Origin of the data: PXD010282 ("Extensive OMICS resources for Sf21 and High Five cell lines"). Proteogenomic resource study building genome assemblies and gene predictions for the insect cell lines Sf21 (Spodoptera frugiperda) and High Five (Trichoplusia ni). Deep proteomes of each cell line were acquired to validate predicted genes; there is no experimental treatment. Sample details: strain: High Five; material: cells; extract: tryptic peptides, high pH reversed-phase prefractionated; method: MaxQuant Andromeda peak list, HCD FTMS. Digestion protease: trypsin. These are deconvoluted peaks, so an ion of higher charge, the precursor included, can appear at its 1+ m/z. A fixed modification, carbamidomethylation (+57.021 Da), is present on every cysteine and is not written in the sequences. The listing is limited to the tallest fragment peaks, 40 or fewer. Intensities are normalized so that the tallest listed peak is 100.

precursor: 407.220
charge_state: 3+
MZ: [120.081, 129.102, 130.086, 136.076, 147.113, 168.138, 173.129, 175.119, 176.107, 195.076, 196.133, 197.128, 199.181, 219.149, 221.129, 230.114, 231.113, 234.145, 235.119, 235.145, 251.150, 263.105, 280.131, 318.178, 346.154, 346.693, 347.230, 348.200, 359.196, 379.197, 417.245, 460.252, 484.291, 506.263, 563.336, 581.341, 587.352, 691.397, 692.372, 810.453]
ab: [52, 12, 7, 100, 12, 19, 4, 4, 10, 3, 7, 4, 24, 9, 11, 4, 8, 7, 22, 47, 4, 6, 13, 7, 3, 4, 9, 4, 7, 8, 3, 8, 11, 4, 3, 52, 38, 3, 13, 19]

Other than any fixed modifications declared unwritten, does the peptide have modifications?
No modifications to list.

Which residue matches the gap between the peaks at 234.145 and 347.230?
Spacing 113.085 -> leucine or isoleucine (L/I), residue mass 113.084.

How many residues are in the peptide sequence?
10 residues long.

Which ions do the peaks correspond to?
y(1) +K at 147.11, y(2) +S at 234.15, y(3) +L at 347.23, y(4) +H at 484.29, y(5) +P at 581.34, y(7) +TQ at 810.45, y(1)-18 at 129.10, y(1)-17 at 130.09, y(5)-18 at 563.34, y(6)-18 at 691.40, y(6)-17 at 692.37, y(6)-17(2+) at 346.69, a(2) at 235.15, int TQ at 230.11, int PH at 235.12, int HL at 251.15, imm(F) at 120.08, imm(Y) at 136.08

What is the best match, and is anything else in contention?
- YVFTQPHLSK [very high]

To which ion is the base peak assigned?
The m/z 136.076 peak is imm(Y), meaning the immonium ion of tyrosine.

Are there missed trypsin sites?
None present.

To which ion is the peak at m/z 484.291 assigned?
m/z 484.291 is identified as y(4), representing the last 4 residues (HLSK), charge 1+.

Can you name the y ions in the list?
y1, y2, y3, y4, y5 and y7.